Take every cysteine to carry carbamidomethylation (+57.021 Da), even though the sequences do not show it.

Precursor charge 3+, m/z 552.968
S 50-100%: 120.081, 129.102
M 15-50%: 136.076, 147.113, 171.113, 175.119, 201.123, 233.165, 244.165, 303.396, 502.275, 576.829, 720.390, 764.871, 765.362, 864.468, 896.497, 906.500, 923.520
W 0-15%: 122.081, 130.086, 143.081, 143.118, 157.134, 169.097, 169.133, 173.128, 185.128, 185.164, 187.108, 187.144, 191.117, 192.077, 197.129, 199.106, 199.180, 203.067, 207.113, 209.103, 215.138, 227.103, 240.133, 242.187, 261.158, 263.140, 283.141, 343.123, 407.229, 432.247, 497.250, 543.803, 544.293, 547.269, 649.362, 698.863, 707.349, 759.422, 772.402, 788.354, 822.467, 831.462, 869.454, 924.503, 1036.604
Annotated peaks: {"147.113": "y1 +K", "244.165": "y2 +P", "407.229": "y3 +Y", "822.467": "y7", "923.520": "y8 +T", "1036.604": "y9 +L", "698.863": "y13 2+", "772.402": "y14 2+ +F", "261.158": "b2 +LF", "129.102": "y1-H2O", "130.086": "y1-NH3", "906.500": "y8-NH3", "233.165": "a2", "120.081": "imm. F", "136.076": "imm. Y"}
Best hit: LFSDSALTTSVKYPK
Assignment confidence: 0.99
Mods: none; Chemical formula: C76H121N17O24; Cleavages seen: 8 of 14; Precursor neutral mass: 1655.882 Da; Order not fixed by the main ion series: S3-A6, T9-K12

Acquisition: Digested with trypsin. The method of fragmentation was HCD.